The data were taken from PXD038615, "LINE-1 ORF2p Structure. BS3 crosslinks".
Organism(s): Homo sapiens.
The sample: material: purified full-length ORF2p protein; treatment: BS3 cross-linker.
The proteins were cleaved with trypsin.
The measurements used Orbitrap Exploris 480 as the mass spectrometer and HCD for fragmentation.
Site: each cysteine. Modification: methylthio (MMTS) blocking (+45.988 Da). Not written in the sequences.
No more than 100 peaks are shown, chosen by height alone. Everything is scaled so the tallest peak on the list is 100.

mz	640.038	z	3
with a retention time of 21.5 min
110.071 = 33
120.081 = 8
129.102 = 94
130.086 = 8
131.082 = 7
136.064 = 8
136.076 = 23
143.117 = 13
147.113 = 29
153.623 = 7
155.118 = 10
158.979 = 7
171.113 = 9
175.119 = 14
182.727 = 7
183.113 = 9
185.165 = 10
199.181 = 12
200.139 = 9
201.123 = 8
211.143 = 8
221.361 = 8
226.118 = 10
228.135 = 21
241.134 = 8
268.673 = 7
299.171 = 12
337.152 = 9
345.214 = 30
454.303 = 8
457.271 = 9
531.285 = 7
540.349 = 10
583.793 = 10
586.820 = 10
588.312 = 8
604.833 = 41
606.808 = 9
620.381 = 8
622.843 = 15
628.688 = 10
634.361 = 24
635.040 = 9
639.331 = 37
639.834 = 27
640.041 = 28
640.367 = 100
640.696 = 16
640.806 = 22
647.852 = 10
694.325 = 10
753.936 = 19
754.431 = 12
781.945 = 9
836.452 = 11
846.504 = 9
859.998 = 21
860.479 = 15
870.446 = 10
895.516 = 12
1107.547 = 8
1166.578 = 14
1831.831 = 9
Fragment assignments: 147.11 (y1 +K), 345.21 (y3 +PT), 620.38 (y5 +FK), 836.45 (y7 +TD), 781.95 (y14++), 860.00 (y16++ +GV), 895.52 (y17++ +A), 200.14 (b2 +KA), 540.35 (b6), 129.10 (y1-H2O), 130.09 (y1-NH3), 531.29 (y9-H2O++), 183.11 (b2-NH3), 120.08 (b3-H2O++), 634.36 (p-NH3+++), 640.04 (p+++), 228.14 (internal-AGV), 299.17 (internal-AGVA)
Candidates:
* KAGVAILVSDKTDFKPTK (0.90)
Monoisotopic mass: 1917.0935 Da
Share of listed intensity explained: 34%
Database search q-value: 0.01
Protein match: LINE-1 retrotransposable element ORF2 protein (O00370)
Measured neutral mass: 1917.092 Da
Residues whose order the peaks leave open: G3-V4, A5-I6, L7-K11, T12-D13, F14-K15, P16-T17